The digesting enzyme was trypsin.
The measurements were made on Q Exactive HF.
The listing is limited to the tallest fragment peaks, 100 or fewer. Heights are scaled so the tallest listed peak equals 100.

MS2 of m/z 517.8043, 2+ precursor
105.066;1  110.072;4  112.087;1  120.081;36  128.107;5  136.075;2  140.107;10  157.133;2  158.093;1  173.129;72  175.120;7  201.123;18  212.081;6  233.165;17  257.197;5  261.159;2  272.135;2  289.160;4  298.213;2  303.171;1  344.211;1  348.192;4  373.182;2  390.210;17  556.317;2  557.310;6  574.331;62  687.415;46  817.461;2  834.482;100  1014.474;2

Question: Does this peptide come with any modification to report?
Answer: Yes. To report: propionylation on K5.

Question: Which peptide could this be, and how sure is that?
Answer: SIFIK[+56.0262]TNR (90%)

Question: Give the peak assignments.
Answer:
m/z 112.087: imm. R-17
m/z 120.081: imm. F
m/z 158.093: y1-17
m/z 173.129: a2
m/z 175.120: y1
m/z 201.123: b2
m/z 233.165: int. IF-28
m/z 261.159: int. IF
m/z 272.135: y2-17
m/z 289.160: y2
m/z 298.213: int. IK[+56.0262]
m/z 344.211: y5^2
m/z 348.192: b3
m/z 373.182: y3-17
m/z 390.210: y3
m/z 556.317: y4-18
m/z 557.310: y4-17
m/z 574.331: y4
m/z 687.415: y5
m/z 817.461: y6-17
m/z 834.482: y6

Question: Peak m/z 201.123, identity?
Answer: The m/z 201.123 peak is b2, meaning the first 2 residues (SI), charge 1+.

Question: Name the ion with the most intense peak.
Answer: Peak at m/z 834.482, assigned y6: the last 6 residues (FIKTNR), charge 1+.